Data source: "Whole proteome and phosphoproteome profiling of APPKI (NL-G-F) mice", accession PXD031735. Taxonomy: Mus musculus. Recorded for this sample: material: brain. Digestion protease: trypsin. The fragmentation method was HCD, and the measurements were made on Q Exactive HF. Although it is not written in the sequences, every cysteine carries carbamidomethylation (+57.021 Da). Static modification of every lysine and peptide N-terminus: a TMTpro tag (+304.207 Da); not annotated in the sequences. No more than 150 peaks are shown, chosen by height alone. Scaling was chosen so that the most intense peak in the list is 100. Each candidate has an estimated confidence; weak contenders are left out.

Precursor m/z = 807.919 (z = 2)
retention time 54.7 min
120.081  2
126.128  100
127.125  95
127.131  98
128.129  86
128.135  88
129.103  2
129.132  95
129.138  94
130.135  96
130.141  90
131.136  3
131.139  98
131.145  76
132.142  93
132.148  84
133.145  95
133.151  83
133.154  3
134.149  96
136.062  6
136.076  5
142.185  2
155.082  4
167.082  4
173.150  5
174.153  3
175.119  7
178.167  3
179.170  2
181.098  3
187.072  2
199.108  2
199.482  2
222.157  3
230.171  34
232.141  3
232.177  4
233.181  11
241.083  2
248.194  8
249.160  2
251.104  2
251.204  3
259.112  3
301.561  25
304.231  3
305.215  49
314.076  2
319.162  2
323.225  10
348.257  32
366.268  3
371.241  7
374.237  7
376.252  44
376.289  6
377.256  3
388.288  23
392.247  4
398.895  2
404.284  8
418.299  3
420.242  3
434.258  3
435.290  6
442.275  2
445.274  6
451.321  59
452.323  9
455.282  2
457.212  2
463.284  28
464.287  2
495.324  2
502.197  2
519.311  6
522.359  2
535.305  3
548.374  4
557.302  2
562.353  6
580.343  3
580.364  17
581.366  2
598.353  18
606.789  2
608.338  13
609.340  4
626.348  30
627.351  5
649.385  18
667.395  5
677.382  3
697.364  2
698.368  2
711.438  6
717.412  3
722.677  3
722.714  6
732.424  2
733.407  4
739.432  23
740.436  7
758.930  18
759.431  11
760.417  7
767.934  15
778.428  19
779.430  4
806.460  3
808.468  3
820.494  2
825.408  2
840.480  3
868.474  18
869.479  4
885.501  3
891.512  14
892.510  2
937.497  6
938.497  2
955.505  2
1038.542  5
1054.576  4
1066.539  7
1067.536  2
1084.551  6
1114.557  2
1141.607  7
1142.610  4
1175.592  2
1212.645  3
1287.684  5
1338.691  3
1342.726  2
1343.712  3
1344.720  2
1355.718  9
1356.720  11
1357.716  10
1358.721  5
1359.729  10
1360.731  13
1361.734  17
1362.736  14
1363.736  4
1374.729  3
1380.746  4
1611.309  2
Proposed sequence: ASYLES(+79.97)EK [near certain]
Calculated monoisotopic mass: 1613.8199 Da
Cleavages seen: 7 of 7
Protein match: Immunoglobulin superfamily containing leucine-rich repeat protein 2 (Islr2, Q5RKR3)
Protein positions: 649-656
Protein's organism: Mus musculus
Measured neutral mass: 1613.823 Da
Assignments: 451.321 = y1 +K, 580.364 = y2 +E, 376.252 = b1 +A, 463.284 = b2 +S, 626.348 = b3 +Y, 739.432 = b4 +L, 868.474 = b5 +E, 562.353 = y2-H2O, 649.385 = y3-H3PO4, 778.428 = y4-H3PO4, 891.512 = y5-H3PO4, 1054.576 = y6-H3PO4, 1141.607 = y7-H3PO4, 445.274 = b2-H2O, 608.338 = b3-H2O, 937.497 = b6-H3PO4, 1066.539 = b7-H3PO4, 348.257 = a1, 435.290 = a2, 598.353 = a3, 711.438 = a4, 840.480 = a5, 758.930 = p-H3PO4(2+), 251.104 = int. SY, 136.076 = imm(Y), 305.215 = tag ion, 126.128 = reporter, 127.125 = reporter, 127.131 = reporter, 128.129 = reporter, 128.135 = reporter, 129.132 = reporter, 129.138 = reporter, 130.135 = reporter, 130.141 = reporter, 131.136 = reporter, 131.139 = reporter, 131.145 = reporter, 132.142 = reporter, 132.148 = reporter, 133.145 = reporter, 133.151 = reporter, 133.154 = reporter, 134.149 = reporter, 377.256 = b1+i, 452.323 = y1+i, 464.287 = b2+i, 581.366 = y2+i, 609.340 = b3-H2O+i, 627.351 = b3+i, 740.436 = b4+i, 759.431 = p-H3PO4(2+)+i, 779.430 = y4-H3PO4+i, 869.479 = b5+i, 892.510 = y5-H3PO4+i, 938.497 = b6-H3PO4+i, 1067.536 = b7-H3PO4+i, 1142.610 = y7-H3PO4+i